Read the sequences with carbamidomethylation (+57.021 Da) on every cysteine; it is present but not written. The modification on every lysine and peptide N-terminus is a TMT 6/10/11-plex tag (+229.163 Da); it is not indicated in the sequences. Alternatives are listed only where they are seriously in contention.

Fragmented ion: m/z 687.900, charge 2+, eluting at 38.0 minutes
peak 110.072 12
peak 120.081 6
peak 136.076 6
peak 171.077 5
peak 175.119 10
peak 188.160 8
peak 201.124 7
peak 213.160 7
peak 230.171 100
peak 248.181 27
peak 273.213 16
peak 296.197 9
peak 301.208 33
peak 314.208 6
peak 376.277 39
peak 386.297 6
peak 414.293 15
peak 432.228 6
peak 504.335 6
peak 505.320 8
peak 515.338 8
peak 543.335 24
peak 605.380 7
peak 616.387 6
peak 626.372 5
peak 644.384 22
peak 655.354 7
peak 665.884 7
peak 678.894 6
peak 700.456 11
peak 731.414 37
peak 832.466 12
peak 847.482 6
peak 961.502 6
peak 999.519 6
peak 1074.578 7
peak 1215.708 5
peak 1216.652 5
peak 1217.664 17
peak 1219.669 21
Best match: ALETPEEK
Est. probability: 99%
Elemental formula: C55[13C]8H105N11[15N]2O20 | Calculated mass: 1373.7808 Da | Intensity explained: 62% | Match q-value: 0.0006 | Source protein: Splicing factor Cactin (CACTIN, I3JVH4) | Protein positions: 248-255 | Neutral mass: 1373.785 Da | Order not fixed by the main ion series: P5-E6
Assignments: intact tag 230.171, a1 273.213, b1 301.208, y1 376.277, a2 386.297, b2 414.293, y2 505.320, a3 515.338, b3 543.335, a4 616.387, b4-H2O 626.372, b4 644.384, parent-H2O++ 678.894, y4 731.414, y5 832.466, y6 961.502, b7 999.519

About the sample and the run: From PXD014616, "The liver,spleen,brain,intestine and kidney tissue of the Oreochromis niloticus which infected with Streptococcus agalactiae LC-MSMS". Species: Oreochromis niloticus niloticus. Nile tilapia were infected with a virulent Streptococcus agalactiae strain (HN016) or its attenuated passage-derived strain (YM001), alongside uninfected controls, to study how the pathogen causes acute meningitis. Host tissues were analysed by TMT-labelled quantitative proteomics with high-pH peptide fractionation. Sample conditions: fraction: 5. The digestion used trypsin. MS/MS on Q Exactive, fragmentation by HCD.